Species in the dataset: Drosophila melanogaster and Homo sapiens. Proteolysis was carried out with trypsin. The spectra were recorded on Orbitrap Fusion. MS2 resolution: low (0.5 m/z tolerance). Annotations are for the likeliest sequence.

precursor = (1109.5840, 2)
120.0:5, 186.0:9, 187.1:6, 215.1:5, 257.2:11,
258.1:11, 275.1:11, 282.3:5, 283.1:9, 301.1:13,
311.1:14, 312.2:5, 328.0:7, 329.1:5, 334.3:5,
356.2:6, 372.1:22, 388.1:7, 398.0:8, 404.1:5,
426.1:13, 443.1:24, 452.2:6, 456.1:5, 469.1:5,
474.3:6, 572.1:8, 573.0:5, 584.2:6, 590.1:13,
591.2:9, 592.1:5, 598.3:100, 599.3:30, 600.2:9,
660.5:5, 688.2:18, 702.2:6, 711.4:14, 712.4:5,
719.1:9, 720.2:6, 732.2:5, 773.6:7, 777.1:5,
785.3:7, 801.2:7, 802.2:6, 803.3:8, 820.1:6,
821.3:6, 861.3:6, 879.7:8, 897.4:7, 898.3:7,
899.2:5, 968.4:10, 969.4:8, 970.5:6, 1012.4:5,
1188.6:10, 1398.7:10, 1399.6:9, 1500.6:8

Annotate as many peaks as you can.
  275.1 y2
  388.1 y3
  598.3 y5
  711.4 y6
  897.4 y7
  968.4 y8
  1188.6 y10
  1398.7 y12
  301.1 b3
  372.1 b4
  443.1 b5
  590.1 b6
  719.1 b7
  820.1 b8
  257.2 y2-18
  258.1 y2-17
  283.1 b3-18
  426.1 b5-17
  572.1 b6-18
  702.2 b7-17
  803.3 b8-17
  1012.4 b10-18
  120.0 imm. F
  599.3 y5+i
  712.4 y6+i
  969.4 y8+i
  1399.6 y12+i

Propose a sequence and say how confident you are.
- DANAAFETPIGYAWLPLLQK 99%

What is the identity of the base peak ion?
The identity of the m/z 598.3 peak is y5: the last 5 residues (PLLQK), charge 1+.

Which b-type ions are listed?
b3, b4, b5, b6, b7 and b8.

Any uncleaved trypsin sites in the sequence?
None present.

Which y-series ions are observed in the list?
y2, y3, y5, y6, y7, y8, y10 and y12.